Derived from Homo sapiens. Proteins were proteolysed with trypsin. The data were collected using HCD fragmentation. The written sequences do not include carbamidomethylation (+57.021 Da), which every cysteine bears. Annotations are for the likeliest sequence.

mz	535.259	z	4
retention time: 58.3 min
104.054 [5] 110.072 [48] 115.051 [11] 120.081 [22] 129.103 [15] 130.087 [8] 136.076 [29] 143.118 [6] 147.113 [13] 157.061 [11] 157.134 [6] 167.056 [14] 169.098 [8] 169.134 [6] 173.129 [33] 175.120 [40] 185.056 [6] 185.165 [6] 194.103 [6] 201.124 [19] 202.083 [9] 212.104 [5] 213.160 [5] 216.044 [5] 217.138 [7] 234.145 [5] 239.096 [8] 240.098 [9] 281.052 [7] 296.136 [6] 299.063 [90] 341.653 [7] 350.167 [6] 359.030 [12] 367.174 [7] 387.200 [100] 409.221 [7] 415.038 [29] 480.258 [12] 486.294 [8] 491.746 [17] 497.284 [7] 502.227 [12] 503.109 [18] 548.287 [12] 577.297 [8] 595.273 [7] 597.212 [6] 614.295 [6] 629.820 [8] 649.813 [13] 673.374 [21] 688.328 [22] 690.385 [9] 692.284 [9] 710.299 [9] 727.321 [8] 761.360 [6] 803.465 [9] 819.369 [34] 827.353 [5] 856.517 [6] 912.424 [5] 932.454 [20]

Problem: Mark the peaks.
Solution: {"immonium M": 104.05, "immonium H": 110.07, "y1": 175.12, "b2-NH3": 185.06, "y3^2": 194.10, "b2": 202.08, "int TGH": 296.14, "int ATGH": 367.17, "y3": 387.20, "int TGHL": 409.22, "y4": 502.23, "b12-NH3^2": 595.27, "b6-NH3": 597.21, "y11^2": 614.30, "y12^2": 649.81, "y6": 688.33, "b7-NH3": 710.30, "b7": 727.32, "y7": 819.37, "y8": 932.45}

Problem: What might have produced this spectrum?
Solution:
1. SNGMHSLIATGHLMSVDPDR (prob. 0.99)

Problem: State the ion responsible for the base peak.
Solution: The ion at m/z 387.200 is y3, corresponding to the last 3 residues (PDR), charge 1+.